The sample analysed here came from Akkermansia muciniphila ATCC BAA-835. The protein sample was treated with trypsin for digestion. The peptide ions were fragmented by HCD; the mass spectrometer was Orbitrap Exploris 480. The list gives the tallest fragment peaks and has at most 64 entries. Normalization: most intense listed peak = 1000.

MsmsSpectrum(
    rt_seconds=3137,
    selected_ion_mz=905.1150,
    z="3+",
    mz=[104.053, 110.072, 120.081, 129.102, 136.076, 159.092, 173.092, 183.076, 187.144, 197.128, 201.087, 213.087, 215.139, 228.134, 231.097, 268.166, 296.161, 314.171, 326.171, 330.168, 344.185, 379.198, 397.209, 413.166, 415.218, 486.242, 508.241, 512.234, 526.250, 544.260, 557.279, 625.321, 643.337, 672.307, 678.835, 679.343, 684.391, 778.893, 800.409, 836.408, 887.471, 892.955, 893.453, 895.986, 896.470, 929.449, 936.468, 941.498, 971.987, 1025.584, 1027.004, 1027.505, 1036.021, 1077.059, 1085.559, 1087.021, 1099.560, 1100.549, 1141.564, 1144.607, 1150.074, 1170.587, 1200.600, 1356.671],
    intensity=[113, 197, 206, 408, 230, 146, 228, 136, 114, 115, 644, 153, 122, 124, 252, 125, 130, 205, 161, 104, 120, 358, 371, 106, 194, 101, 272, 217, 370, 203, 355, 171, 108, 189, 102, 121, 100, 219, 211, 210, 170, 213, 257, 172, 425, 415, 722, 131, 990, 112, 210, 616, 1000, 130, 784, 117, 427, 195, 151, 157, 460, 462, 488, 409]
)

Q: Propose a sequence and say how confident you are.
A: EALTEVQASLDSLWAAVEKDAHSRS (90%)

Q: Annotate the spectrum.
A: 486.242 y4, 557.279 y5, 672.307 y6, 800.409 y7, 1099.560 y10, 1170.587 y11, 1356.671 y12, 678.835 y12 2+, 778.893 y14 2+, 836.408 y15 2+, 892.955 y16 2+, 936.468 y17 2+, 971.987 y18 2+, 1036.021 y19 2+, 1085.559 y20 2+, 1150.074 y21 2+, 1200.600 y22 2+, 201.087 b2, 314.171 b3, 415.218 b4, 544.260 b5, 643.337 b6, 929.449 b9, 1027.004 y19-H2O 2+, 1027.505 y19-NH3 2+, 1141.564 y21-NH3 2+, 183.076 b2-H2O, 296.161 b3-H2O, 397.209 b4-H2O, 526.250 b5-H2O, 625.321 b6-H2O, 173.092 a2, 187.144 int LT-CO, 197.128 int LT-H2O, 213.087 int TE-H2O, 215.139 int LT, 228.134 int VQ, 231.097 int TE, 326.171 int LTE-H2O, 330.168 int TEV, 344.185 int LTE, 110.072 H immonium, 159.092 W immonium, 893.453 y16 2+ isotope

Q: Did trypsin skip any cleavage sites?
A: Yes; the enzyme missed 2, after K19 and R24.

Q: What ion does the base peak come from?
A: That peak, m/z 1036.021, is y19 2+: the last 19 residues (QASLDSLWAAVEKDAHSRS), charge 2+.